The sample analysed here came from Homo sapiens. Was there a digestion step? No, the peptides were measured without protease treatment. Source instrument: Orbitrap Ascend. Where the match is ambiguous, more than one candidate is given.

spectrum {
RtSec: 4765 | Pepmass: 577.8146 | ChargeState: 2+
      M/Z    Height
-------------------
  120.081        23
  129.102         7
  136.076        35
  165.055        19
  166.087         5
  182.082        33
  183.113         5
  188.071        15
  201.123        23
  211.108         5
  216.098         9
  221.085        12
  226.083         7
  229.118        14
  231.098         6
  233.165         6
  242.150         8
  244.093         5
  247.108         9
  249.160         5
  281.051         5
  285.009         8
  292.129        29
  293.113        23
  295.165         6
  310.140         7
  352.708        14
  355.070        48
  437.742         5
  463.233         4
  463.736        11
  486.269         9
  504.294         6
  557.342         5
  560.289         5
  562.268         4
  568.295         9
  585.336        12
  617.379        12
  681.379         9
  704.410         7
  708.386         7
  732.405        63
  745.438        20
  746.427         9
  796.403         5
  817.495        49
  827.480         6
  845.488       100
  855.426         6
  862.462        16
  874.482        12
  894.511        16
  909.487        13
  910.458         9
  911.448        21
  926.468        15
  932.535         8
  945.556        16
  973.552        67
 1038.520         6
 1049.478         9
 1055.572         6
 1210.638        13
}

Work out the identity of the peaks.
* 120.081 = F immonium
* 136.076 = Y immonium
* 182.082 = y1
* 201.123 = a2
* 211.108 = b2-H2O
* 229.118 = b2
* 231.098 = internal-ET
* 242.150 = internal-LQ
* 292.129 = y2-H2O
* 293.113 = y2-NH3
* 310.140 = y2
* 486.269 = b4
* 504.294 = internal-TRVF
* 557.342 = a5
* 585.336 = b5
* 704.410 = a6
* 732.405 = b6
* 817.495 = a7
* 827.480 = b7-H2O
* 845.488 = b7
* 909.487 = y7-NH3
* 945.556 = a8
* 973.552 = b8
* 1038.520 = y8-NH3

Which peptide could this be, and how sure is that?
VETRVFLQY
Probability correct: 99%

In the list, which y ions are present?
y1 and y2.

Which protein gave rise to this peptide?
Guanine nucleotide-binding protein subunit alpha-13 (GNA13, Q14344), residues 137 to 145.

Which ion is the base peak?
That's b7 at m/z 845.488, in other words the first 7 residues (VETRVFL), charge 1+.